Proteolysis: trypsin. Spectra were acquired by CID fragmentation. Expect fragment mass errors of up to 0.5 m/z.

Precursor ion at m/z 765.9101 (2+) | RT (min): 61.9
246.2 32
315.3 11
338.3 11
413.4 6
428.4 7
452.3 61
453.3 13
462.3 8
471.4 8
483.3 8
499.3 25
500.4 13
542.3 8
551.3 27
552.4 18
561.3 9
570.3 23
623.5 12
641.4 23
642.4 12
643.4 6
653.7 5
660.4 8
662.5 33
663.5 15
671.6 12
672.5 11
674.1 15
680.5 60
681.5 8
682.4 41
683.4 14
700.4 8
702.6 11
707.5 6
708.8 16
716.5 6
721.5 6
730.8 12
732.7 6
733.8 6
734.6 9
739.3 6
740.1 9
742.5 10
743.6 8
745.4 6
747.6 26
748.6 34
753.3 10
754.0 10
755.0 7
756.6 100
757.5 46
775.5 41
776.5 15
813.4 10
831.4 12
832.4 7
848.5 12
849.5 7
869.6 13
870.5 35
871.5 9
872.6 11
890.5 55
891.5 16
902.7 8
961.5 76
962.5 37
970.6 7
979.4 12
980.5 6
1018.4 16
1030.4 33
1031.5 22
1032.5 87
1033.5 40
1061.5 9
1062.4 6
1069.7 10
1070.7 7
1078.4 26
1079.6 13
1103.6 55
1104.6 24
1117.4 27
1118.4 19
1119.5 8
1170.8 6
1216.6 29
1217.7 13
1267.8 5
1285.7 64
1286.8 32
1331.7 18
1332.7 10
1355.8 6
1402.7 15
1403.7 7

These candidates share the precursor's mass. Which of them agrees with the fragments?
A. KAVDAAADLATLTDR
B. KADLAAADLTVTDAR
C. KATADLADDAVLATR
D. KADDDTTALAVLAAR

B, which is KADLAAADLTVTDAR.

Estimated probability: 99%
Annotated peaks:
ion	m/z
y2	246.2
b3	315.3
b4	428.4
y4	462.3
a5	471.4
b5	499.3
a6	542.3
y5	561.3
b6	570.3
b7-18	623.5
b7	641.4
b7+i	642.4
y6	662.5
y6+i	663.5
b8-17	739.3
parent-18^2	756.6
y7	775.5
y7+i	776.5
b9	869.6
y8	890.5
y8+i	891.5
y9	961.5
y9+i	962.5
b10	970.6
y10	1032.5
y10+i	1033.5
b11	1069.7
b11+i	1070.7
y11	1103.6
y11+i	1104.6
b12	1170.8
y12	1216.6
y12+i	1217.7
b13-18	1267.8
b13	1285.7
b13+i	1286.8
y13	1331.7
y13+i	1332.7
y14	1402.7
y14+i	1403.7